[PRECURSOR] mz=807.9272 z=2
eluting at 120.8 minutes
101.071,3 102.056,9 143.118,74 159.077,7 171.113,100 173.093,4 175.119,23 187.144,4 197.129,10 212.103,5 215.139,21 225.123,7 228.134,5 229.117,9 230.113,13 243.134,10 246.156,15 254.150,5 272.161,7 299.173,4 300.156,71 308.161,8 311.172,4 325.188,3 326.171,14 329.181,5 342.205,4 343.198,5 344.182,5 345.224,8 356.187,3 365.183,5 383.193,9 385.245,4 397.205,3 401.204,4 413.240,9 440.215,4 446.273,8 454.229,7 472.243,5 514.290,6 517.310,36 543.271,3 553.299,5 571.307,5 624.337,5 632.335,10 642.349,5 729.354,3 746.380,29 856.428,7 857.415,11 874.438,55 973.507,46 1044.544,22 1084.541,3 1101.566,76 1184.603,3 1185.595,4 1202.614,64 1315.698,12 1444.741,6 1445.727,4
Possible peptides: {"AVELTGAVQNDATVAR": "99%"}
Mods: none; Formula: C67H115N21O25; Theoretical neutral mass: 1613.8373 Da; Intensity explained: 93%; Bonds covered: 14 of 15; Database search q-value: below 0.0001; Protein's organism: Bordetella bronchiseptica; Neutral mass: 1613.840 Da; Order not fixed by the main ion series: A1-V2
Peaks accounted for:
101.071,3 [immonium Q] 102.056,9 [immonium E] 143.118,74 [a2] 159.077,7 [internal TG] 171.113,100 [b2] 173.093,4 [internal AT] 175.119,23 [y1] 187.144,4 [internal LT-28] 197.129,10 [internal LT-18] 212.103,5 [internal TGA-18] 215.139,21 [internal LT] 225.123,7 [internal EL-18] 228.134,5 [internal VQ] 229.117,9 [internal VE] 230.113,13 [internal TGA] 243.134,10 [internal EL] 246.156,15 [y2] 254.150,5 [?] 272.161,7 [a3] 299.173,4 [internal AVQ] 300.156,71 [b3] 308.161,8 [?] 311.172,4 [?] 325.188,3 [?] 326.171,14 [internal ELT-18] 329.181,5 [internal TGAV] 342.205,4 [internal VEL] 343.198,5 [internal LTGA] 344.182,5 [internal ELT] 345.224,8 [y3] 356.187,3 [?] 365.183,5 [?] 383.193,9 [?] 385.245,4 [a4] 397.205,3 [?] 401.204,4 [internal ELTG] 413.240,9 [b4] 440.215,4 [?] 446.273,8 [y4] 454.229,7 [?] 472.243,5 [?] 514.290,6 [b5] 517.310,36 [y5] 543.271,3 [?] 553.299,5 [b6-18] 571.307,5 [b6] 624.337,5 [b7-18] 632.335,10 [y6] 642.349,5 [b7] 729.354,3 [y7-17] 746.380,29 [y7] 856.428,7 [y8-18] 857.415,11 [y8-17] 874.438,55 [y8] 973.507,46 [y9] 1044.544,22 [y10] 1084.541,3 [y11-17] 1101.566,76 [y11] 1184.603,3 [y12-18] 1185.595,4 [y12-17] 1202.614,64 [y12] 1315.698,12 [y13] 1444.741,6 [y14] 1445.727,4 [?]

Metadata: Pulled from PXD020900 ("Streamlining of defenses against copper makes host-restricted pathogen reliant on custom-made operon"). The sample derives from Bordetella bronchiseptica. Sample details: material: cells; medium: Stainer-Scholte medium. Protease: trypsin. The mass spectrometer was Q Exactive.